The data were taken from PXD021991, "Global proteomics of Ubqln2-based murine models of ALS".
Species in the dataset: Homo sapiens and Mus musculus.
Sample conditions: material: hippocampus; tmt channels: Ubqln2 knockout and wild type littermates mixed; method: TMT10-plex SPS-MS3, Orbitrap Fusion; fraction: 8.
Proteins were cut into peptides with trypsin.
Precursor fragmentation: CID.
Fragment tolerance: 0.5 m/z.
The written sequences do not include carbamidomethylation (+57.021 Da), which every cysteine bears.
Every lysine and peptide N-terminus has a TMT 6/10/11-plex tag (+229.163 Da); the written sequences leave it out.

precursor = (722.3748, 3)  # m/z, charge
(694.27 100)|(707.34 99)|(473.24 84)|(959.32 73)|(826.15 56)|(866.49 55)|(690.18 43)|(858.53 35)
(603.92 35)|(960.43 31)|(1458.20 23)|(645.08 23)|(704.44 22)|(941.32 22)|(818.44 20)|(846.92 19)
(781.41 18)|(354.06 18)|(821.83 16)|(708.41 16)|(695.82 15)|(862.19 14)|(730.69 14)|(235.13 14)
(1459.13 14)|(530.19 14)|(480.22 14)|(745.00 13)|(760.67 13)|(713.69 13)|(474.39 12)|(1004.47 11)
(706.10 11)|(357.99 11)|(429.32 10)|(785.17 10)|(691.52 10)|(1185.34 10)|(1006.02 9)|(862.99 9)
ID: QGDDGGVTPEMAAPHPK
Reliability: very strong
Elemental formula: C87[13C]8H151N23[15N]2O30S; Calculated monoisotopic mass: 2164.0988 Da; Bond coverage: 9 of 16; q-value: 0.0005; Species: Mus musculus; Measured neutral mass: 2164.103 Da; Order not shown by the fragments: G2-D3, G5-V7, P9-E10, M11-A12, P14-H15, P16-K17
Fragment matches:
(694.27 100) b12++|(707.34 99) y4+|(473.24 84) y2+|(959.32 73) b8+|(826.15 56) ?|(866.49 55) ?|(690.18 43) ?|(858.53 35) b7+
(603.92 35) y9++|(960.43 31) b8+ isotope|(1458.20 23) ?|(645.08 23) b4+|(704.44 22) ?|(941.32 22) b8-H2O+|(818.44 20) y14++|(846.92 19) b15++
(781.41 18) ?|(354.06 18) y4++|(821.83 16) ?|(708.41 16) y4+ isotope|(695.82 15) ?|(862.19 14) ?|(730.69 14) ?|(235.13 14) ?
(1459.13 14) ?|(530.19 14) b3+|(480.22 14) b8++|(745.00 13) ?|(760.67 13) y13++|(713.69 13) ?|(474.39 12) y2+ isotope|(1004.47 11) ?
(706.10 11) ?|(357.99 11) b1+|(429.32 10) ?|(785.17 10) ?|(691.52 10) ?|(1185.34 10) b10+|(1006.02 9) ?|(862.99 9) ?